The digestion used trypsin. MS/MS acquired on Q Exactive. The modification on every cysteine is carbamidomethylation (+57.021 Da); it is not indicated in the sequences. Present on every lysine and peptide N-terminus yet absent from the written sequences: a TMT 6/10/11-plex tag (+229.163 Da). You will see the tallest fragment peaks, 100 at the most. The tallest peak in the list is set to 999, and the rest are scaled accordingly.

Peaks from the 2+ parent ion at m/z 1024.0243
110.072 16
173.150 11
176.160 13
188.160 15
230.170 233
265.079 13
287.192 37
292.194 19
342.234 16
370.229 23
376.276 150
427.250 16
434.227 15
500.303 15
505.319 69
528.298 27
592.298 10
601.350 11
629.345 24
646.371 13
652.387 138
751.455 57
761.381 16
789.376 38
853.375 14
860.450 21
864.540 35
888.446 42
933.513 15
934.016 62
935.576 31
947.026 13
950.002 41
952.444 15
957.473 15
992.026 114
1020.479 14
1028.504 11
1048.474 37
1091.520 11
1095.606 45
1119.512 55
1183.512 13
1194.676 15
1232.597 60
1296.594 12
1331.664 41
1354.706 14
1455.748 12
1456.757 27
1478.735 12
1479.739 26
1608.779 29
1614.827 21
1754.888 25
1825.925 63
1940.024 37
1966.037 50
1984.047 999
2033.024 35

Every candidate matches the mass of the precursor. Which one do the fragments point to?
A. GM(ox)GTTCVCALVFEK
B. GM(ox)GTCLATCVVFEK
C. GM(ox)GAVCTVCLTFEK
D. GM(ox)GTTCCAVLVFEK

GM(ox)GTTCVCALVFEK, option A.

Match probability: 99%
Peak annotations: 376.276 y1, 505.319 y2, 652.387 y3, 751.455 y4, 864.540 y5, 935.576 y6, 1095.606 y7, 1194.676 y8, 1354.706 y9, 1455.748 y10, 287.192 b1, 434.227 b2, 592.298 b4, 853.375 b6, 952.444 b7, 1183.512 b9, 1296.594 b10, 370.229 b2-CH4SO, 427.250 b3-CH4SO, 528.298 b4-CH4SO, 629.345 b5-CH4SO, 789.376 b6-CH4SO, 888.446 b7-CH4SO, 1048.474 b8-CH4SO, 1119.512 b9-CH4SO, 1232.597 b10-CH4SO, 1331.664 b11-CH4SO, 1478.735 b12-CH4SO, 992.026 precursor-CH4SO 2+, 230.170 cleaved tag